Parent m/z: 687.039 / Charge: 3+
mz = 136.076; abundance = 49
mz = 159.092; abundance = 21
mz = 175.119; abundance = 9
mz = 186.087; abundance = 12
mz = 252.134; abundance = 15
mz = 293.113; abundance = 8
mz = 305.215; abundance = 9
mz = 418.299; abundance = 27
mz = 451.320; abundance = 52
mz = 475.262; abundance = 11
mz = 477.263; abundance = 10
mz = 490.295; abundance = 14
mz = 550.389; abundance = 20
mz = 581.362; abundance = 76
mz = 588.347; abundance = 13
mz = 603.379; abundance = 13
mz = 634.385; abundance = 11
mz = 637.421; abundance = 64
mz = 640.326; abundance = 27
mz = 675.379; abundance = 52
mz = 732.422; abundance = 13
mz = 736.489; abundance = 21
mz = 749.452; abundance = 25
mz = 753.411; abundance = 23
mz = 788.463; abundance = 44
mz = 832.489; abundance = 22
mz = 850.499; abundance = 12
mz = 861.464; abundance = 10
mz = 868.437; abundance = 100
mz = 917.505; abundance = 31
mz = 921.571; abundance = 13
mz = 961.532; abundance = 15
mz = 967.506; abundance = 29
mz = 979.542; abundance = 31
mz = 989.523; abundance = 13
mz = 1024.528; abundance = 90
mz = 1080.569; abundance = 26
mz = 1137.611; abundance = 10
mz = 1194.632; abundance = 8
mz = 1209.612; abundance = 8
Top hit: [+304.2071]-LYPATEYEISLNSVR
How sure: 99%
Modified residues: a TMTpro tag on the N-terminus
Chemical formula: C87[13C]7H148N20[15N]2O29
Matched intensity: 44%
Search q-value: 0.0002
Source protein: Tenascin-R (Tnr, F1LQ63)
Species: Rattus norvegicus
Neutral mass: 2058.095 Da
Order not fixed by the main ion series: P3-A4, N12-V14
Labelled peaks:
175.119	y1 +R
475.262	y4 +NSV
588.347	y5 +L
675.379	y6 +S
788.463	y7 +I
917.505	y8 +E
1080.569	y9 +Y
1209.612	y10 +E
418.299	b1 +[+304.2071]-L
581.362	b2 +Y
749.452	b4 +PA
850.499	b5 +T
979.542	b6 +E
832.489	b5-18
961.532	b6-18
293.113	internal EY
136.076	immonium Y
305.215	whole tag
Looks chimeric with: [+304.2071]-GDYLDVGIGQVSVK[+304.2071]/3 at m/z 686.73, with y1 451.320, b2 477.263, y2 550.389, y3 637.421, b3 640.326, y4 736.489, b4 753.411, b5 868.437, y6 921.571, b6 967.506, b7 1024.528, b8 1137.611, b9 1194.632

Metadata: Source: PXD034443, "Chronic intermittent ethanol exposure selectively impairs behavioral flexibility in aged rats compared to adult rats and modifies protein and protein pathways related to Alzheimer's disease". Taxon: Rattus norvegicus. Conditions of this sample: material: hippocampus; time: aged (70 weeks old at start); tmt mix: ethanol gavage and water gavage rats; fraction: 4. Digested with trypsin. Instrument = Q Exactive HF.